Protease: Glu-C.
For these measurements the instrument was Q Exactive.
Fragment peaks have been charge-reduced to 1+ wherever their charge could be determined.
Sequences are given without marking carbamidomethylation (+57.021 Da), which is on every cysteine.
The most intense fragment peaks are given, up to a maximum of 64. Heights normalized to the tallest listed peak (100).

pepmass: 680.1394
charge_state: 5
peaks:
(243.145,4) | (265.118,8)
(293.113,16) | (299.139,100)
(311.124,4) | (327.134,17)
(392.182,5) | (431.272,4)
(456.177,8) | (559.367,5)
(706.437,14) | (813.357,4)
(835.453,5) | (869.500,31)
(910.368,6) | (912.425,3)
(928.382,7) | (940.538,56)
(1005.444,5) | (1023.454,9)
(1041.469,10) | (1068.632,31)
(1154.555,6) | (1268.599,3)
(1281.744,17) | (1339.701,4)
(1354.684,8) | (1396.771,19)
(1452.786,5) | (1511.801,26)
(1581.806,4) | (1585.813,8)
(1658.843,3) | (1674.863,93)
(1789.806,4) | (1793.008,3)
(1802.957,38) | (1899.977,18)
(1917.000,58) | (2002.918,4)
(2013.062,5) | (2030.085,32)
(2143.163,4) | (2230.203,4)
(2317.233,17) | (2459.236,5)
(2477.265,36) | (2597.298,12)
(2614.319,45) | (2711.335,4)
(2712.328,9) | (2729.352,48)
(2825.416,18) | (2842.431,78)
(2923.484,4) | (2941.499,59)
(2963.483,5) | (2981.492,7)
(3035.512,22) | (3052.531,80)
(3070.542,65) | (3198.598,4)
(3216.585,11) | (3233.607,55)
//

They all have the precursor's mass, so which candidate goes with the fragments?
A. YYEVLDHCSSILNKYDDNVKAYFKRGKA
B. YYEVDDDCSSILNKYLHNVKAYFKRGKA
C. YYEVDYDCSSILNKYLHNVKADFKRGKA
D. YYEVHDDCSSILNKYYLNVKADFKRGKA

A

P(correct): 99%
Assigned peaks: 243.145 -> internal NK; 265.118 -> internal YE-CO; 293.113 -> internal YE; 299.139 -> a2; 327.134 -> b2; 392.182 -> internal YEV; 431.272 -> y4; 456.177 -> b3; 559.367 -> y5; 706.437 -> y6; 869.500 -> y7; 940.538 -> y8; 1068.632 -> y9; 1281.744 -> y11; 1396.771 -> y12; 1511.801 -> y13; 1674.863 -> y14; 1802.957 -> y15; 1899.977 -> y16-NH3; 1917.000 -> y16; 2013.062 -> y17-NH3; 2030.085 -> y17; 2143.163 -> y18; 2230.203 -> y19; 2317.233 -> y20; 2459.236 -> y21-H2O; 2477.265 -> y21; 2597.298 -> y22-NH3; 2614.319 -> y22; 2711.335 -> y23-H2O; 2712.328 -> y23-NH3; 2729.352 -> y23; 2825.416 -> y24-NH3; 2842.431 -> y24; 2923.484 -> y25-H2O; 2941.499 -> y25; 3052.531 -> y26-H2O; 3070.542 -> y26; 3216.585 -> y27-NH3; 3233.607 -> y27